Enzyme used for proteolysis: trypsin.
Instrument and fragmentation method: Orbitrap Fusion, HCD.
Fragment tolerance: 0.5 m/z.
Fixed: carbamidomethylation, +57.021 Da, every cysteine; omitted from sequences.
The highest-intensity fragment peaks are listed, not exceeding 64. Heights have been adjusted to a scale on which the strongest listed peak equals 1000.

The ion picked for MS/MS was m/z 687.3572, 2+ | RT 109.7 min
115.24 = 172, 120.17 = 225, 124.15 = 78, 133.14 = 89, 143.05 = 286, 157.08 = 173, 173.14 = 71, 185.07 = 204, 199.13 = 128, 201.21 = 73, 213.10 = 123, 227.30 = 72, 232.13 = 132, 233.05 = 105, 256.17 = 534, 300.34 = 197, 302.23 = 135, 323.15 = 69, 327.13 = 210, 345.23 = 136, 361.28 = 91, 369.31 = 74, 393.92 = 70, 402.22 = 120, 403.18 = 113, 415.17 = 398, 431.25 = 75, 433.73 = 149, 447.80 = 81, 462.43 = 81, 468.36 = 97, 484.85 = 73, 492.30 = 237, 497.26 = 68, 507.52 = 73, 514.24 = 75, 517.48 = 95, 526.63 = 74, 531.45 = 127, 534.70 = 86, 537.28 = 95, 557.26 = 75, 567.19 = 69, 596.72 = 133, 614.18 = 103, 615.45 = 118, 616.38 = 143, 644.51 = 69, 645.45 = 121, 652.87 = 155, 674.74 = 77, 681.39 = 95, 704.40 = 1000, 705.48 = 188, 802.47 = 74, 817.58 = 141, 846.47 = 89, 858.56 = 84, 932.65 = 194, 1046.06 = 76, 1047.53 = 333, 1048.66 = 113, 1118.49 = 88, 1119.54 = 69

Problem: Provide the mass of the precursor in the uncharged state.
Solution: With 1.00728 as the proton mass, (m/z − 1.00728) × 2 = 1372.700 Da.

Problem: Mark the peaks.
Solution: y2 +GR 232.13; y3 +L 345.23; y4 +F 492.30; y6 +PD 704.40; y7 +L 817.58; y9 +DD 1047.53; y10 +A 1118.49; y11 2+ +L 616.38; b1 +[+43.0058]-V 143.05; b2 +L 256.17; b3 +A 327.13; b5 +DD 557.26; y1-H2O 157.08; a1 115.24; imm(F) 120.17; y6 isotope 705.48; y9 isotope 1048.66; y10 isotope 1119.54

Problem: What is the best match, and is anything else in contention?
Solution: [+43.0058]-VLADDLPDFLGR
P(correct): 0.85
Lower-ranked matches: none of these (0.15)

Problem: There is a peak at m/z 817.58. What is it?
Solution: m/z 817.58: y7, the last 7 residues (LPDFLGR), charge 1+.

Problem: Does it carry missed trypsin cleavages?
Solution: It has none.